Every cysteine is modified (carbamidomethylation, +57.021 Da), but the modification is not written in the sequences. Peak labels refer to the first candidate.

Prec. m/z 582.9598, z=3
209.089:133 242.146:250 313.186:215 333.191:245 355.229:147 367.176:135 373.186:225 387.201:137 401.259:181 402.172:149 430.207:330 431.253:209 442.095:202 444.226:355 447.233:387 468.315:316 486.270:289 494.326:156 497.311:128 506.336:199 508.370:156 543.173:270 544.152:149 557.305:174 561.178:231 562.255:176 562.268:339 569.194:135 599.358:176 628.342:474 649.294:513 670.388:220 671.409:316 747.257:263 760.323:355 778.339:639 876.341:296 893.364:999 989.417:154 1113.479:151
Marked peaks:
242.146: b2
333.191: y2
355.229: b3
430.207: y3-NH3
447.233: y3
468.315: b4
486.270: internal-QIIM
562.268: y4
599.358: b5
649.294: y5
670.388: b6
760.323: y6-H2O
778.339: y6
876.341: y7-NH3
893.364: y7
989.417: y8-NH3
Call: LQIIMAALDESDNWK [confident]
Mods: none
Formula: C77H123N19O25S
Error: -4.7 ppm
Matched intensity: 53%
Bond coverage: 11 of 14
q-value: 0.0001
Protein match: Vitellogenin (LOC115192166, A0A674F724)
Location: 1232-1246
Neutral mass: 1745.858 Da
Residues whose order the peaks leave open: L1-Q2, A7-L8, W14-K15

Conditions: Digestion: trypsin. Tandem mass spectra were obtained on timsTOF Pro.